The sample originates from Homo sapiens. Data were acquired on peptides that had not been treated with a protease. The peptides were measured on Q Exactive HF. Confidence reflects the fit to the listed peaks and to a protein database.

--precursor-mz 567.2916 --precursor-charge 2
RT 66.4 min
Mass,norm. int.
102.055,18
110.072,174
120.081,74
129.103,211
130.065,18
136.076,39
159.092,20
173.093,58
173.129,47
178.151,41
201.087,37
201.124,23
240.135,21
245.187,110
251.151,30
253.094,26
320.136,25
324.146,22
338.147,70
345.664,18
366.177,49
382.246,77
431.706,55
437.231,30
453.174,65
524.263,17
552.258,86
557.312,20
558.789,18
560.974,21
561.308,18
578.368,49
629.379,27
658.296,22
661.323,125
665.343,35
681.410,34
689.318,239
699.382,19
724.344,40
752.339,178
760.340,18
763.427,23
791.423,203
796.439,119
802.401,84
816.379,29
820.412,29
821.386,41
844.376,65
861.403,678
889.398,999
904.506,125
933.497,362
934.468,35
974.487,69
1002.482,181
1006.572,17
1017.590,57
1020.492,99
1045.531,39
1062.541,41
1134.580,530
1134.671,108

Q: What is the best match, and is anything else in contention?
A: AEHDLWHII
Conf.: high, 99%

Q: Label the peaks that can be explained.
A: 102.06 is imm. E, 110.07 is imm. H, 159.09 is imm. W, 173.09 is a2, 201.09 is b2, 245.19 is y2, 251.15 is internal-HI, 253.09 is internal-HD, 320.14 is b3-H2O, 324.15 is internal-WH, 338.15 is b3, 366.18 is internal-HDL, 382.25 is y3, 437.23 is internal-LWH, 453.17 is b4, 552.26 is internal-HDLW, 681.41 is y5, 724.34 is a6, 752.34 is b6, 796.44 is y6, 861.40 is a7, 889.40 is b7, 933.50 is y7, 974.49 is a8, 1002.48 is b8, 1062.54 is y8

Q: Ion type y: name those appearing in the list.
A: y2, y3, y5, y6, y7 and y8.

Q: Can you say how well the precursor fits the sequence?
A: Error in ppm: +1.9 (calculated m/z 567.2905).

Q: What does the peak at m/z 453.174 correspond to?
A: The ion at m/z 453.174 is b4, corresponding to the first 4 residues (AEHD), charge 1+.

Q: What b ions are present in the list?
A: b2, b3, b4, b6, b7 and b8.